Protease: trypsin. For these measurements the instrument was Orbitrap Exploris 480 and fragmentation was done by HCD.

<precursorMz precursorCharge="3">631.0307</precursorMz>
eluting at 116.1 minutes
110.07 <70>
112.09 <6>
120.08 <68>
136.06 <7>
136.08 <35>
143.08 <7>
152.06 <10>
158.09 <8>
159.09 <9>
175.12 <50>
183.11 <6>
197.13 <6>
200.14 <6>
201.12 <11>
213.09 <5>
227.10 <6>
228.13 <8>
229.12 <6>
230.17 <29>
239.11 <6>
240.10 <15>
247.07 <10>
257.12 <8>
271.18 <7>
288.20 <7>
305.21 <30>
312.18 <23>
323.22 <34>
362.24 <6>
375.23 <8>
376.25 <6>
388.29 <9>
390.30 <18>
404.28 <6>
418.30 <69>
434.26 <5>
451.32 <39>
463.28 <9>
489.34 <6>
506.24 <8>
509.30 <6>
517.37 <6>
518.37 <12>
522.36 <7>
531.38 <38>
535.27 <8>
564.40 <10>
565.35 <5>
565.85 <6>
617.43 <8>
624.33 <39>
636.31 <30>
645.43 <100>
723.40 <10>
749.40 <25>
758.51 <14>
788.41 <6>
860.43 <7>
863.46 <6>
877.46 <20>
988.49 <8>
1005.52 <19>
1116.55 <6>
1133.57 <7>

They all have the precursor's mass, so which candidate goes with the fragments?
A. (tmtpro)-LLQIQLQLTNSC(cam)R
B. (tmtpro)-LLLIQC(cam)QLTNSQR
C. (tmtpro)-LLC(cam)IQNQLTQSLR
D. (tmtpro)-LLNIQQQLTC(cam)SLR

Option D. Number of matched b and y ions: 3 for A, 3 for B, 5 for C and 13 for D.

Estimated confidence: 0.99
Ions assigned:
y1: 175.12
y2: 288.20
y3: 375.23
y4: 535.27
y5: 636.31
y6: 749.40
y7: 877.46
y8: 1005.52
y9: 1133.57
b1: 418.30
b2: 531.38
b3: 645.43
b4: 758.51
y1-NH3: 158.09
y2-NH3: 271.18
y7-NH3: 860.43
y8-NH3: 988.49
y9-NH3: 1116.55
a1: 390.30
a3: 617.43
SL-H2O internal: 183.11
LN-CO internal: 200.14
SL internal: 201.12
LN internal: 228.13
QQ internal: 257.12
imm(R-NH3): 112.09
whole tag: 305.21